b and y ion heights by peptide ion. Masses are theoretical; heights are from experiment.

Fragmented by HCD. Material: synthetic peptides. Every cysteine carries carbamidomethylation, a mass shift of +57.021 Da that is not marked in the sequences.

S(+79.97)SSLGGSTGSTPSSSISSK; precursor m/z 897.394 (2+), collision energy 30
(147.113, 5) [y(1)];(234.145, 8) [y(2)];(255.038, 11) [b(2)];(321.177, 31) [y(3)];(342.070, 20) [b(3)];(434.261, 8) [y(4)];(455.154, 2) [b(4)];(512.175, 3) [b(5)];(521.293, 10) [y(5)];(569.783, 1) [y(12)^2]
(608.325, 10) [y(6)];(613.299, 2) [y(13)^2];(670.320, 4) [y(15)^2];(695.357, 4) [y(7)];(726.862, 14) [y(16)^2];(770.378, 2) [y(17)^2];(792.410, 100) [y(8)];(893.457, 28) [y(9)];(980.490, 21) [y(10)];(1037.511, 52) [y(11)]
(1138.559, 34) [y(12)];(1225.591, 19) [y(13)];(1282.612, 27) [y(14)];(1339.634, 68) [y(15)];(1452.718, 6) [y(16)]

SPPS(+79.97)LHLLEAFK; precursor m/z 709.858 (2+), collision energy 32
(147.113, 76) [y(1)];(185.092, 98) [b(2)];(282.145, 12) [b(3)];(294.181, 44) [y(2)];(365.218, 43) [y(3)];(429.248, 13) [y(7)^2];(494.261, 33) [y(4)];(607.345, 42) [y(5)];(666.342, 100) [y(11)^2];(720.429, 47) [y(6)]
(857.488, 48) [y(7)];(970.572, 24) [y(8)];(1125.534, 10) [b(10)];(1234.623, 31) [y(10)]

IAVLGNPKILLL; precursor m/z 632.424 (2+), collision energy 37
(132.102, 12) [y(1)];(185.128, 100) [b(2)];(245.186, 18) [y(2)];(284.197, 43) [b(3)];(397.281, 2) [b(4)];(454.302, 2) [b(5)];(568.345, 7) [b(6)];(599.449, 2) [y(5)];(696.502, 20) [y(6)];(793.493, 13) [b(8)]
(810.545, 2) [y(7)];(867.566, 7) [y(8)];(906.577, 32) [b(9)];(980.650, 7) [y(9)];(1019.661, 21) [b(10)];(1079.719, 3) [y(10)];(1132.745, 1) [b(11)];(1150.756, 2) [y(11)]

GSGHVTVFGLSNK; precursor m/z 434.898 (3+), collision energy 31
(145.061, 2) [b(2)];(147.113, 11) [y(1)];(202.082, 5) [b(3)];(231.140, 2) [y(4)^2];(261.156, 22) [y(2)];(270.132, 2) [b(6)^2];(333.184, 8) [y(6)^2];(339.141, 12) [b(4)];(348.188, 52) [y(3)];(438.210, 15) [b(5)]
(461.272, 19) [y(4)];(518.293, 100) [y(5)];(539.257, 36) [b(6)];(638.326, 25) [b(7)];(665.362, 34) [y(6)];(764.430, 1) [y(7)];(842.416, 2) [b(9)];(865.478, 1) [y(8)]

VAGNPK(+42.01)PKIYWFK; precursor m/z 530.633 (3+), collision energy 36
(147.113, 21) [y(1)];(171.113, 31) [b(2)];(228.134, 5) [b(3)];(294.181, 32) [y(2)];(342.177, 3) [b(4)];(439.230, 3) [b(5)];(480.261, 17) [y(3)];(491.281, 3) [y(7)^2];(576.334, 10) [y(8)^2];(624.861, 77) [y(9)^2]
(643.324, 18) [y(4)];(681.882, 6) [y(10)^2];(706.388, 1) [b(7)];(710.393, 10) [y(11)^2];(745.911, 15) [y(12)^2];(756.408, 9) [y(5)];(884.503, 4) [y(6)];(981.556, 100) [y(7)];(1151.661, 8) [y(8)];(1248.714, 16) [y(9)]

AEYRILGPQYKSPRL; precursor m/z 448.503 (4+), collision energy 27
(201.087, 9) [b(2)];(260.629, 2) [b(4)^2];(300.695, 2) [y(5)^2];(382.227, 2) [y(6)^2];(385.256, 3) [y(3)];(472.288, 12) [y(4)];(476.621, 3) [y(12)^3];(494.782, 6) [y(8)^2];(520.251, 4) [b(4)];(523.293, 22) [y(9)^2]
(530.975, 100) [y(13)^3];(573.990, 48) [y(14)^3];(579.835, 7) [y(10)^2];(600.383, 8) [y(5)];(633.336, 4) [b(5)];(636.377, 1) [y(11)^2];(763.446, 6) [y(6)];(891.505, 1) [y(7)]